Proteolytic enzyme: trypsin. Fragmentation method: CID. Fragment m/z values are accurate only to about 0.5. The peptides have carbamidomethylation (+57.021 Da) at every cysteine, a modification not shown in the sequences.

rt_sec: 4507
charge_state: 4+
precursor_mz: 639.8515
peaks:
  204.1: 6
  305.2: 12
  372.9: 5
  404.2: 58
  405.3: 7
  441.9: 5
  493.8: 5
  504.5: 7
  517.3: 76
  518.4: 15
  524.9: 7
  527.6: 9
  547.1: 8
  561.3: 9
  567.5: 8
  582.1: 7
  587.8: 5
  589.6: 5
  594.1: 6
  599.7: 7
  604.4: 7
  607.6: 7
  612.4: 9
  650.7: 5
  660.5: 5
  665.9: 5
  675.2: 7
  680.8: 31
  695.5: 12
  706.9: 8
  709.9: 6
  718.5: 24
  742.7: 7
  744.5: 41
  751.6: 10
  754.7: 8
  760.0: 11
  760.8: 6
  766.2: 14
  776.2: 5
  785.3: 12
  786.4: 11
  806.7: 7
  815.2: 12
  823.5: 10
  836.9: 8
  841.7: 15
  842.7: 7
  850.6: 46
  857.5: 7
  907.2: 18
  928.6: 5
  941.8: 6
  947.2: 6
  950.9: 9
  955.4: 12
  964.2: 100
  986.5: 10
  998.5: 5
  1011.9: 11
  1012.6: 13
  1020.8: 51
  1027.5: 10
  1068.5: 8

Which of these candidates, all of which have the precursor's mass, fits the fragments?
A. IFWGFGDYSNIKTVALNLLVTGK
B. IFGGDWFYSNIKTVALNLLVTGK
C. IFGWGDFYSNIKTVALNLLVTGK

Option C.

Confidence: very high, 99%
Ion assignments:
y2+ +GK	204.1
y3+ +T	305.2
y4+ +V	404.2
y5+ +L	517.3
y7+ +NL	744.5
y8+ +L	857.5
y9+ +A	928.6
y14++	742.7
y18++	998.5
b4+	504.5
b5+ +G	561.3
b7+ +DF	823.5
b8+ +Y	986.5
b15++	850.6
b16++ +L	907.2
b17++ +N	964.2
b18++ +L	1020.8
y6-H2O+	612.4
b15-H2O++	841.7
b14++ or y22+++	815.2
y10+ or y19++	1027.5
y4+ iso1	405.3
y5+ iso1	518.4